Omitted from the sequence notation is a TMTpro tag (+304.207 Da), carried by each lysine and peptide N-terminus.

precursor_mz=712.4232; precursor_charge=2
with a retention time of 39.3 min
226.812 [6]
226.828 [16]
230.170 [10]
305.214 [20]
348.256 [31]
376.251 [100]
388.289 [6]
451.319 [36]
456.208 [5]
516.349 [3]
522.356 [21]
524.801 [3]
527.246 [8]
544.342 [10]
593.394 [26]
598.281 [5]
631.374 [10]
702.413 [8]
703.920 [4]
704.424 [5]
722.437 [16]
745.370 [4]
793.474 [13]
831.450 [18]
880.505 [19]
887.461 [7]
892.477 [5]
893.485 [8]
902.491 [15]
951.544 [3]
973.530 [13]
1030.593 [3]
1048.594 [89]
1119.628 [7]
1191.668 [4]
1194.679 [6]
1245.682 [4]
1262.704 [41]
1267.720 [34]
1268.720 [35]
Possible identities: {"APASAEAAK": "almost certain"}
Calculated monoisotopic mass: 1422.8328 Da
Share of listed intensity explained: 70%
Backbone bonds with an ion: 8 of 8
Protein's organism: Bdellovibrio bacteriovorus
Peaks accounted for:
- 451.319: y1
- 522.356: y2
- 593.394: y3
- 722.437: y4
- 793.474: y5
- 880.505: y6
- 951.544: y7
- 1048.594: y8
- 524.801: y8(2+)
- 376.251: b1
- 544.342: b3
- 631.374: b4
- 702.413: b5
- 831.450: b6
- 902.491: b7
- 973.530: b8
- 704.424: y4-18
- 1030.593: y8-18
- 348.256: a1
- 516.349: a3
- 456.208: int. PASAE
- 527.246: int. PASAEA
- 305.214: tag ion

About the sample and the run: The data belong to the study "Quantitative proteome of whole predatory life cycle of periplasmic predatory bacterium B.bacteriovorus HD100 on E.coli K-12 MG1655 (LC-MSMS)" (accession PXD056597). Organism: Bdellovibrio bacteriovorus HD100. Conditions of this sample: strain: HD100 and K-12 MG1655; material: cell pellet; genotype: wild type; medium: Ca/HEPES buffer. Proteolysis was carried out with trypsin. Data acquired on Orbitrap Fusion Lumos.